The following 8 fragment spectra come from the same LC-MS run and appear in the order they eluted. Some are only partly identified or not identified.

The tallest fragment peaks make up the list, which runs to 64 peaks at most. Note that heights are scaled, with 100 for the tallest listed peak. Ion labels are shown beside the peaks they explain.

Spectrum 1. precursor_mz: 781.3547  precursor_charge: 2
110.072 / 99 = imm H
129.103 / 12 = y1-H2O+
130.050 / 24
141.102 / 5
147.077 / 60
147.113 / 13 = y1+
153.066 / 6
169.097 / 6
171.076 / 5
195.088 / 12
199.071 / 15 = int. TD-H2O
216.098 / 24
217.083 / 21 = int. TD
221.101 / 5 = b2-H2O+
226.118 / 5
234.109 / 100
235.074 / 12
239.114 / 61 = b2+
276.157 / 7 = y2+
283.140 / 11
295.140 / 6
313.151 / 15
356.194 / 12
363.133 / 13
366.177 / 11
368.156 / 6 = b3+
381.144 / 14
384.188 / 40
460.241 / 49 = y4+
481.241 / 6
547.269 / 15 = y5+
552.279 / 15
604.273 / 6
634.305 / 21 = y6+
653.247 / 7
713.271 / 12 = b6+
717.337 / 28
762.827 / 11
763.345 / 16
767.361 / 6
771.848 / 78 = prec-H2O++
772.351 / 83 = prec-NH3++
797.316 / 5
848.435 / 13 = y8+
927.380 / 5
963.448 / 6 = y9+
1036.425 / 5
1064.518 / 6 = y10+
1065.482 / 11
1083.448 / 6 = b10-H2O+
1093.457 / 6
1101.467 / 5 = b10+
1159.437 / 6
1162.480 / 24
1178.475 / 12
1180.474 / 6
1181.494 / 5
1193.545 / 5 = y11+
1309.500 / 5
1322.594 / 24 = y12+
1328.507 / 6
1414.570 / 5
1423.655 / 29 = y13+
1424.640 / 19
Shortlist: {"HTEETDTISSPSEK isolated at M+1": "high, 99%"}
Modifications: none | Molecular formula: C63H101N17O29 | Monoisotopic mass: 1559.6951 Da | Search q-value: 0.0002 | Protein match: Serine/threonine-protein kinase greatwall (MASTL, E1C2I2) | Precursor neutral mass: 1560.695 Da (M+1 peak)

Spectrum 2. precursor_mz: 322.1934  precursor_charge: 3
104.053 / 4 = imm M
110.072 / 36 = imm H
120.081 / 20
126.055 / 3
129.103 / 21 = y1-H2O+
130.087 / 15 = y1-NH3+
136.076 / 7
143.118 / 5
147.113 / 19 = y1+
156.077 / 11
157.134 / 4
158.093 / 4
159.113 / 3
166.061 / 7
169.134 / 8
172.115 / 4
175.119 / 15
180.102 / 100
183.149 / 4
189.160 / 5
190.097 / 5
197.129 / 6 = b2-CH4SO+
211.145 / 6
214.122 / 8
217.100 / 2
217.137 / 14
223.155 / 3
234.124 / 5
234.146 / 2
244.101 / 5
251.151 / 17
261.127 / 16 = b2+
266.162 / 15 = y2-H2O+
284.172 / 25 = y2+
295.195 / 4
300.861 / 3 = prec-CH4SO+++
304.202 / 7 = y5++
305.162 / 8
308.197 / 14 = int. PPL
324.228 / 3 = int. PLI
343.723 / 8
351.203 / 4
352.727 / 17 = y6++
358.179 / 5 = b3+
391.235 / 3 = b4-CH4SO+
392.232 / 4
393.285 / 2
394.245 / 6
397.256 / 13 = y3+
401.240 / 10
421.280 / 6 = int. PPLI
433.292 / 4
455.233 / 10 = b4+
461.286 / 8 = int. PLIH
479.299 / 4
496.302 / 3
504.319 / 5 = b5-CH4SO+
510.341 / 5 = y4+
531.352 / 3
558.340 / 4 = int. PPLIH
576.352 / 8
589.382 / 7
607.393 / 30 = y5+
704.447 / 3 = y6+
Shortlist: {"LM[Oxidation]PPLIHK": "high, 99%"}
Modifications: oxidation on M2 | Molecular formula: C45H77N11O10S | Monoisotopic mass: 963.5576 Da | Error: +0.8 ppm | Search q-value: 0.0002 | Precursor neutral mass: 963.558 Da

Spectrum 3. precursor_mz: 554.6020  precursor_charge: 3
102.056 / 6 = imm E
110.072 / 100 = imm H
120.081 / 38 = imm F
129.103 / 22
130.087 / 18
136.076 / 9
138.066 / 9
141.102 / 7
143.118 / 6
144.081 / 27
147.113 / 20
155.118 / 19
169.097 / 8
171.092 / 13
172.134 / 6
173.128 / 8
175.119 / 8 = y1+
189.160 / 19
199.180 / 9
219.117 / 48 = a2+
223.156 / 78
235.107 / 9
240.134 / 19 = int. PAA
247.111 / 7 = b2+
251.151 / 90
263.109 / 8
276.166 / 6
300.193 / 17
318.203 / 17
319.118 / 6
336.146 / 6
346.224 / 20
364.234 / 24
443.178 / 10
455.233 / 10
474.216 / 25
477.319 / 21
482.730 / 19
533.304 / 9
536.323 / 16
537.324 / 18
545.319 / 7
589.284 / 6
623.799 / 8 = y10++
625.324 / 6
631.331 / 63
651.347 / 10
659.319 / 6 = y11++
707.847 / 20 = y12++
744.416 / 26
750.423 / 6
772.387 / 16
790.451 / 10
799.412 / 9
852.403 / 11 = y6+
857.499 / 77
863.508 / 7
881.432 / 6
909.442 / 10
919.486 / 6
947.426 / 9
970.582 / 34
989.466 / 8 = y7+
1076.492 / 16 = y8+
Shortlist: {"M[Oxidation]VPAAVSHSEFWQR isolated at M+1": "medium, 75%", "anything else": "very low, 25%"}
Precursor neutral mass: 1660.784 Da (M+1 peak)

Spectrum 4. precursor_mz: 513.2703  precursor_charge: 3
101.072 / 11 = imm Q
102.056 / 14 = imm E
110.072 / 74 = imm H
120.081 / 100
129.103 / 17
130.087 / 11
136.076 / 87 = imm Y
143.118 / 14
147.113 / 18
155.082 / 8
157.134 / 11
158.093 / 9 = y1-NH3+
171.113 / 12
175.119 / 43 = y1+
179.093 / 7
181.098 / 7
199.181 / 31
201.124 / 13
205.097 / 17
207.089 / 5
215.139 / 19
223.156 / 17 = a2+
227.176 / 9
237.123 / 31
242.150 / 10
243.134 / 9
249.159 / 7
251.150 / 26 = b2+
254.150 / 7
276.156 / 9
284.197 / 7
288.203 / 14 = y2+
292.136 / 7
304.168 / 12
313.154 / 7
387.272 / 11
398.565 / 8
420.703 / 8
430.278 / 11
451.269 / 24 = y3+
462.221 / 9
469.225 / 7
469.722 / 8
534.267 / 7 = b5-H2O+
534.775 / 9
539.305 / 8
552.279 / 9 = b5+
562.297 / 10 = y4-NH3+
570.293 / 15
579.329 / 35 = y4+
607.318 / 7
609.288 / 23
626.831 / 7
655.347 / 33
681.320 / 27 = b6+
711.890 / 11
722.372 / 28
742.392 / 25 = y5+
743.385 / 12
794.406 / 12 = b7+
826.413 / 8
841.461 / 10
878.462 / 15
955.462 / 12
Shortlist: {"IHDSVEIYQYLR isolated at M+2": "high, 99%"}
Modifications: none | Molecular formula: C70H106N18O21 | Monoisotopic mass: 1534.7780 Da | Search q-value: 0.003 | Protein match: TBC1 domain family member 2 (TBC1D2, A0A8V0XY35) | Precursor neutral mass: 1536.789 Da (M+2 peak)

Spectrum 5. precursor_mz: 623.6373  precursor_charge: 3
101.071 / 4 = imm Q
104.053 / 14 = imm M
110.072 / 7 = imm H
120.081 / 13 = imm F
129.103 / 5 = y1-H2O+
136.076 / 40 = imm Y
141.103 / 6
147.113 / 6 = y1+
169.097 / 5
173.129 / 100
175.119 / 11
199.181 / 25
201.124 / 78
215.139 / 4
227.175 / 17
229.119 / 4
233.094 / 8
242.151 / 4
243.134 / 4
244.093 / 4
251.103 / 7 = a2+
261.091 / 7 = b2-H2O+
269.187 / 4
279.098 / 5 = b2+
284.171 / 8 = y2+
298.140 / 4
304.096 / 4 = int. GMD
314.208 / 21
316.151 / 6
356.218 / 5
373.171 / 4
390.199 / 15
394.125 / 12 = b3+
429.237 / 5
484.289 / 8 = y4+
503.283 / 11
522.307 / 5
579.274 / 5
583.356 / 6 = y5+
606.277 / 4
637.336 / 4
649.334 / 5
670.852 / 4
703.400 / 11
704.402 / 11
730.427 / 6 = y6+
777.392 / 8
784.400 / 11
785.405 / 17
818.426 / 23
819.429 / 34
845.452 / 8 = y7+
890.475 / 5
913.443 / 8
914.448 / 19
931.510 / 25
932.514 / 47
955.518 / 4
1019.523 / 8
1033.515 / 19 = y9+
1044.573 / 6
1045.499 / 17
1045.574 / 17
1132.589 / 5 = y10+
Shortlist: {"YDDLQTVGMDFVSLHK isolated at M+1": "high, 99%"}
Modifications: none | Molecular formula: C83H126N20O27S | Monoisotopic mass: 1866.8822 Da | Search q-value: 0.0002 | Protein match: Holliday junction recognition protein (HJURP, A0A8V0XIP6) | Precursor neutral mass: 1867.890 Da (M+1 peak)

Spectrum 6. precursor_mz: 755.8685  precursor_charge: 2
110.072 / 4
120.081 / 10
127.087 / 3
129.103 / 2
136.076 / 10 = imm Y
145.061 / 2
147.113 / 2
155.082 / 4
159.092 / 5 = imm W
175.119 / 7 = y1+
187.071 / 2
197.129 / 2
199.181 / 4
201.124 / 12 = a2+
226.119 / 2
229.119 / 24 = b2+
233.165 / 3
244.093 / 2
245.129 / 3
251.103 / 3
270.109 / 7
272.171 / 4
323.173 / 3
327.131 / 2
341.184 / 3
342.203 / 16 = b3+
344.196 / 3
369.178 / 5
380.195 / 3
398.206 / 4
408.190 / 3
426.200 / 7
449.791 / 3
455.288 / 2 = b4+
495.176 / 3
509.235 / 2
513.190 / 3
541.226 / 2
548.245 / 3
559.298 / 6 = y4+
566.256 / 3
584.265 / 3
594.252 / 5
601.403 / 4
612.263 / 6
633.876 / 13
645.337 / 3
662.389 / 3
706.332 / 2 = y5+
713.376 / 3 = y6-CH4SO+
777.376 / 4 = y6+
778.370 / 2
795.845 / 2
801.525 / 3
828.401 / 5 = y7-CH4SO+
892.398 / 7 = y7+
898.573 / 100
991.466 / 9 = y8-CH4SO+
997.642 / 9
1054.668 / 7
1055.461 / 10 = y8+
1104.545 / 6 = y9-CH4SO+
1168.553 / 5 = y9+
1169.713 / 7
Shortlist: {"DLLLYDAM[Oxidation]PWTR isolated at M+1": "fairly high, 90%"}
Modifications: oxidation on M8 | Molecular formula: C69H104N16O20S | Monoisotopic mass: 1508.7334 Da | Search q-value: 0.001 | Protein match: Beta-2-syntrophin (SNTB2, A0A8V0XWK5) | Precursor neutral mass: 1509.722 Da (M+1 peak)

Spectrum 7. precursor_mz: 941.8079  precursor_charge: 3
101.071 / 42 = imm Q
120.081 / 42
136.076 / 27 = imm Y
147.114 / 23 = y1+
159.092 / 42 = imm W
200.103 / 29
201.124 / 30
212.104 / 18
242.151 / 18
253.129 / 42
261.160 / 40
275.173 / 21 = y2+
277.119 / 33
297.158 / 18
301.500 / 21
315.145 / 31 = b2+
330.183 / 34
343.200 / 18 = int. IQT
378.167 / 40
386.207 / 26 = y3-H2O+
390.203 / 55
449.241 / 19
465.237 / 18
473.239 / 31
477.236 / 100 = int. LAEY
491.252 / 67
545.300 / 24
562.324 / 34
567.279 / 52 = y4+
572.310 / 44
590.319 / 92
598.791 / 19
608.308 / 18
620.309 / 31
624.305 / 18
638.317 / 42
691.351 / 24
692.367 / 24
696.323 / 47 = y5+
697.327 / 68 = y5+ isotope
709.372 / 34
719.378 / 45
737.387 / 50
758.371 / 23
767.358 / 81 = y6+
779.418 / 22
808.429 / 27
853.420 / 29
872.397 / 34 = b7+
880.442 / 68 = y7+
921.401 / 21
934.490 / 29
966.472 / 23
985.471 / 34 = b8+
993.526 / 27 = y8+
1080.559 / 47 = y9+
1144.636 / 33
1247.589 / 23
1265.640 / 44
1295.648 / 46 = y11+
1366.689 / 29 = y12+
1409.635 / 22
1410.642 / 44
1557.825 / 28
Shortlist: {"WQEATQQIQTLQASQSLLAEYEQK isolated at M+2": "high, 98%"}
Modifications: none | Molecular formula: C123H193N33O43 | Monoisotopic mass: 2820.3930 Da | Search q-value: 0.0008 | Protein match: Mitotic spindle assembly checkpoint protein MAD1 (MAD1L1, A0A8V0ZC99) | Precursor neutral mass: 2822.402 Da (M+2 peak)

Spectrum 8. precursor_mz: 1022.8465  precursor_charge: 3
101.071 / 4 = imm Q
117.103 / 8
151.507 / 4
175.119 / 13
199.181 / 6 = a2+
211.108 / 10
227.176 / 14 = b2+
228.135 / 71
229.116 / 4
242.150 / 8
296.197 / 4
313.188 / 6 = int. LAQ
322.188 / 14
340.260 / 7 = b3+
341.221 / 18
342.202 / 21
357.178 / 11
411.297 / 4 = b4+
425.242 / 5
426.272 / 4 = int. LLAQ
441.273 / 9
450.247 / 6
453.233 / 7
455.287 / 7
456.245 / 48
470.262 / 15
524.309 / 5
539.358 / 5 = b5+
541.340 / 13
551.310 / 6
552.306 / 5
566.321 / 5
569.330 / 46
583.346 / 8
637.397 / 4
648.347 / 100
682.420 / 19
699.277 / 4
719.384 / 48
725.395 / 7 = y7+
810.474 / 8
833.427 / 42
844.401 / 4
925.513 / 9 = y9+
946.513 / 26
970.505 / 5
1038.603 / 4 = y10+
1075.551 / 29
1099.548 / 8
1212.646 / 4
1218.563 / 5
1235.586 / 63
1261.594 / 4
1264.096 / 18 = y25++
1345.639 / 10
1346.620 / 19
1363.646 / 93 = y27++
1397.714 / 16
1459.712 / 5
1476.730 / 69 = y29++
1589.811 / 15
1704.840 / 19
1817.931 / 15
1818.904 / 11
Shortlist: {"LLLAQPGC[Carbamidomethyl]NGTLEDNDGSTALSIALEAGHK isolated at M+1": "fairly high, 90%"}
Modifications: carbamidomethylation on C8 | Molecular formula: C129H213N37O47S | Monoisotopic mass: 3064.5135 Da | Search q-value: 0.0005 | Protein match: KN motif and ankyrin repeat domains 1 (KANK1, A0A8V0YAJ6) | Precursor neutral mass: 3065.518 Da (M+1 peak)

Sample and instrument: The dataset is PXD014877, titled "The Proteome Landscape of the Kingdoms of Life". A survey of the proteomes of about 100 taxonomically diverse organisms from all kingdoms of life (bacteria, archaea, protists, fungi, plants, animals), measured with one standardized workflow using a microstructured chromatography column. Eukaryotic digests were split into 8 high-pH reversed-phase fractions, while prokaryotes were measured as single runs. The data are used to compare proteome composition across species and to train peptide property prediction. The sample: organism: Gallus gallus; fraction: high-pH fraction 7. Protein cleavage by trypsin. Tandem mass spectra were obtained on Q Exactive by means of HCD fragmentation.